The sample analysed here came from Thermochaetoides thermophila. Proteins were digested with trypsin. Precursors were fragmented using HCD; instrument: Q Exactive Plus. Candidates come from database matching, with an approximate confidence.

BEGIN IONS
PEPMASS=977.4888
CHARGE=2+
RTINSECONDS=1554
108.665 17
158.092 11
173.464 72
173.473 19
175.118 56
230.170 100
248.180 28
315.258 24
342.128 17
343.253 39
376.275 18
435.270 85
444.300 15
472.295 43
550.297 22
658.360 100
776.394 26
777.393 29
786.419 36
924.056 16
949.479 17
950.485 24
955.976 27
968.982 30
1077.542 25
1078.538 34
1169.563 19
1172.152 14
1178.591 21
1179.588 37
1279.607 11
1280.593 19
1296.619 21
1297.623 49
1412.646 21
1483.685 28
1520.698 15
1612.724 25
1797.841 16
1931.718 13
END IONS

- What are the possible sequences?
  [TMT6plex]-LEADQYQTPEDFIR
ID confidence: 99%

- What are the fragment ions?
  y1	175.118
y3	435.270
y4	550.297
y6	776.394
y10	1296.619
b1	343.253
b2	472.295
b4	658.360
b5	786.419
b6	949.479
b7	1077.542
b8	1178.591
y1-NH3	158.092
a1	315.258
a2	444.300
precursor-NH3++	968.982
PED internal	342.128
intact tag	230.170

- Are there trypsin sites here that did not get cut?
  No site was missed.

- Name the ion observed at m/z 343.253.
  m/z 343.253 = b1; the first residue (L), charge 1+.

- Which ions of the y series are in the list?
  y1, y3, y4, y6 and y10.

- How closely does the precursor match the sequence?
  With a calculated m/z of 977.4914, the error comes to -2.7 ppm.